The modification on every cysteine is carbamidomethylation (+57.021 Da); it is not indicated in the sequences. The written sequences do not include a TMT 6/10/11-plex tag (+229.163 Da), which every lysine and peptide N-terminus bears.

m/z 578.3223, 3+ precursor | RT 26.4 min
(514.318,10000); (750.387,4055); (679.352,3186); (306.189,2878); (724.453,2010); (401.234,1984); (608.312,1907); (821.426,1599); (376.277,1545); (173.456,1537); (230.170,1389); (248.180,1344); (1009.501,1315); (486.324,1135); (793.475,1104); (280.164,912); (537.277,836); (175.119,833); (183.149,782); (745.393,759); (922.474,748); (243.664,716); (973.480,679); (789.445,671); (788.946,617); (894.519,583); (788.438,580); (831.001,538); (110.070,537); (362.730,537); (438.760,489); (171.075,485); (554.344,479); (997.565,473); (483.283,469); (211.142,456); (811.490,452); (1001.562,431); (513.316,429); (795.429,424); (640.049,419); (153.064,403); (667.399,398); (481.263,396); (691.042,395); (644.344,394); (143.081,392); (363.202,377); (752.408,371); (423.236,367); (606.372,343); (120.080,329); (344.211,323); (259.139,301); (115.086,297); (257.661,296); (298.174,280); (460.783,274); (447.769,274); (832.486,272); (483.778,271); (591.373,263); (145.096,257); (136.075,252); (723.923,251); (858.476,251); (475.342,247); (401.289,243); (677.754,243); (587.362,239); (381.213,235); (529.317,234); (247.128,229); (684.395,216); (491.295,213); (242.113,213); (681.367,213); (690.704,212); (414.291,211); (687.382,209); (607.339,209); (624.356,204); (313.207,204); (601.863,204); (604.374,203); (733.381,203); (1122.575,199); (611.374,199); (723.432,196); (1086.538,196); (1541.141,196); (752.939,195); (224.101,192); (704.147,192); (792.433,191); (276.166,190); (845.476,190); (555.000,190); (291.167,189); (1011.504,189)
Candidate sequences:
  NGIPLSTAAAANFTR (99%)
Formula: C73[13C]4H126N21[15N]O23
Calculated mass: 1731.9471 Da
Precursor mass error: -1.2 ppm
Intensity explained: 56%
Bonds covered: 14 of 14
Source protein: Proteasome subunit beta type-2-B (PBD2, O24633)
Protein positions: 71-85
Precursor neutral mass: 1731.945 Da
Peak annotations:
y1: 175.119
y2: 276.166
y3: 423.236
y4: 537.277
y5: 608.312
y6: 679.352
y7: 750.387
y8: 821.426
y9: 922.474
y10: 1009.501
b1: 344.211
b2: 401.234
b3: 514.318
b4: 611.374
b5: 724.453
b6: 811.490
y2-NH3: 259.139
b6-H2O: 793.475
b7-H2O: 894.519
a3: 486.324
int(AA-CO): 115.086
int(AA): 143.081
int(IP-CO): 183.149
int(IP): 211.142
int(PLS-H2O): 280.164
int(PLS): 298.174
Imm-F: 120.080
whole tag: 230.170

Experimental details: The sample material stems from Arabidopsis thaliana. The digest was prepared with trypsin. Tandem mass spectra were obtained on Q Exactive by means of HCD fragmentation.